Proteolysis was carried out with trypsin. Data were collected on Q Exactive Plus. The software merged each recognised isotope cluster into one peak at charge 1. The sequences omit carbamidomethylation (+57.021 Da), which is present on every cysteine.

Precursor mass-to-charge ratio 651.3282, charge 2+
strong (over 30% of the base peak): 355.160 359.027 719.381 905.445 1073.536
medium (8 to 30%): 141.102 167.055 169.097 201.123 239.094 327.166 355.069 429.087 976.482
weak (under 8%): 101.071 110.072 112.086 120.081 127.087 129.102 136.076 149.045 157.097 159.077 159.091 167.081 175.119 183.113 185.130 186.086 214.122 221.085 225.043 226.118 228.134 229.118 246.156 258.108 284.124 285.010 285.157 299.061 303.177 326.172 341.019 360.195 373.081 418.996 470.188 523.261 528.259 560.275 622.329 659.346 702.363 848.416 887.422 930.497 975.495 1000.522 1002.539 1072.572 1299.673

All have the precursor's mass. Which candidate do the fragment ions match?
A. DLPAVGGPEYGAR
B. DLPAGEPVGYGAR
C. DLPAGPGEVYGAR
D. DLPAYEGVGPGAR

Candidate B.

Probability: 99%
Ions assigned: 175.12 y1, 246.16 y2, 303.18 y3, 523.26 y5, 622.33 y6, 719.38 y7, 360.20 y7++, 848.42 y8, 905.45 y9, 976.48 y10, 1073.54 y11, 229.12 b2, 326.17 b3, 702.36 y7-NH3, 201.12 a2, 129.10 internal VG-CO, 141.10 internal PA-CO, 157.10 internal VG, 169.10 internal PA, 226.12 internal PAG, 258.11 internal AGE, 284.12 internal GEP, 355.16 internal PAGE, 112.09 immonium R-NH3, 136.08 immonium Y